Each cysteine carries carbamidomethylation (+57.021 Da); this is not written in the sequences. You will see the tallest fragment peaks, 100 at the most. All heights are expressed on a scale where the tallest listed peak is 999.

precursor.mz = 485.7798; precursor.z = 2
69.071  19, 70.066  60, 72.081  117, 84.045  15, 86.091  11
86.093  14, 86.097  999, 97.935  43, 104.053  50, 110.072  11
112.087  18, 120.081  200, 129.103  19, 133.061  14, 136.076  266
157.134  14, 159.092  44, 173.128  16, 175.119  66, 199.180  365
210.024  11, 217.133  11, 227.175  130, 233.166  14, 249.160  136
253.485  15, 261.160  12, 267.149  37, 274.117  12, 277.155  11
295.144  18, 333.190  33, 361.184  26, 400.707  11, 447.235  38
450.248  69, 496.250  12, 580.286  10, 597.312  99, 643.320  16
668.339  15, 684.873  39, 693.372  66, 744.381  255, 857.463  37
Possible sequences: {"ILFFFQR": "99%"}
Modifications: none
Chemical formula: C50H71N11O9
Order not fixed by the main ion series: F5-Q6
Peak labels: 84.05 -> Q-NH3 immonium; 86.10 -> L/I immonium; 112.09 -> R-NH3 immonium; 120.08 -> F immonium; 175.12 -> y(1); 199.18 -> a(2); 227.18 -> b(2); 233.17 -> int. LF-CO; 261.16 -> int. LF; 267.15 -> int. FF-CO; 295.14 -> int. FF; 450.25 -> y(3); 580.29 -> y(4)-NH3; 597.31 -> y(4); 744.38 -> y(5); 857.46 -> y(6)

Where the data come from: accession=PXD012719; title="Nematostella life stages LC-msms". The sample was obtained from Nematostella vectensis. The proteins were cleaved with trypsin. Recorded with HCD fragmentation (instrument: Q Exactive).